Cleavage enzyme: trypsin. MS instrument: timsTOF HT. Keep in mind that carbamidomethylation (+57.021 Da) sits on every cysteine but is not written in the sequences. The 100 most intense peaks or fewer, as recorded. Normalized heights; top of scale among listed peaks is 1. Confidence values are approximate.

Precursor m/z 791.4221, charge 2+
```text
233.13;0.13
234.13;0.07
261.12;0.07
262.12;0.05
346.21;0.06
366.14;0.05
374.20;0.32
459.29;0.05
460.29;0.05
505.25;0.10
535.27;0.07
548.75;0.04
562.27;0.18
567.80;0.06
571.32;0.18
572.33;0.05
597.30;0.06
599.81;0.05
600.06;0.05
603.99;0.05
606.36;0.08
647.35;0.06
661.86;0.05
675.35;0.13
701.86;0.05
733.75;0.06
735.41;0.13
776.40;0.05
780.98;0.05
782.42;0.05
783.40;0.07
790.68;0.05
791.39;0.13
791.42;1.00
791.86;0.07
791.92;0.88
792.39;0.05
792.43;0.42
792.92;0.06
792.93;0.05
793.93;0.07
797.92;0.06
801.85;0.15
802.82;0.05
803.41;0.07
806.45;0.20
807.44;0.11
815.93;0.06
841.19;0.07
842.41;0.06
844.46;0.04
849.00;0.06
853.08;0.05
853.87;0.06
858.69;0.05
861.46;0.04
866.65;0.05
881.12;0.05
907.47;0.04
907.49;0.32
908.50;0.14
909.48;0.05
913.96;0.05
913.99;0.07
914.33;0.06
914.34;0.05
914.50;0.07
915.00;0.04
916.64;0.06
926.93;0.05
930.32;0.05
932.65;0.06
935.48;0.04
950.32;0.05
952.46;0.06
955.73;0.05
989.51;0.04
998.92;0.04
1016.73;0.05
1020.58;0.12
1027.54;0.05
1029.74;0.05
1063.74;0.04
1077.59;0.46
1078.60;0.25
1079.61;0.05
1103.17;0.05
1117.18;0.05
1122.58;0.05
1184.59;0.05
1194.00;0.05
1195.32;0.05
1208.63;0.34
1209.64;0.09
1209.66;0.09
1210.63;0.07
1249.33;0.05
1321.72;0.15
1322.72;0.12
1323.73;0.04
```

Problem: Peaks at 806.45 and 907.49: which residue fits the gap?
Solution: Subtraction gives 101.04, which matches the residue mass of threonine (T) (101.05).

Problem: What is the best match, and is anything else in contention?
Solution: PYIMGLTAEFLAQK, probability 99%

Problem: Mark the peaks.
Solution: 346.21 y3, 459.29 y4, 606.36 y5, 735.41 y6, 806.45 y7, 907.49 y8, 1020.58 y9, 1077.59 y10, 1208.63 y11, 1321.72 y12, 261.12 b2, 374.20 b3, 505.25 b4, 562.27 b5, 675.35 b6, 776.40 b7, 233.13 a2, 782.42 precursor-H2O++, 791.42 precursor++, 791.92 precursor++ M+1, 792.43 precursor++ M+2, 792.93 precursor++ M+3, 807.44 y7 M+1, 908.50 y8 M+1, 1078.60 y10 M+1, 1209.64 y11 M+1, 1210.63 y11 M+2, 1322.72 y12 M+1, 1323.73 y12 M+2

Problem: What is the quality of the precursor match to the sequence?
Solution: Taking 791.4209 as the calculated m/z, the error equals +1.5 ppm.

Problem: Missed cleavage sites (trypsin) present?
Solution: No.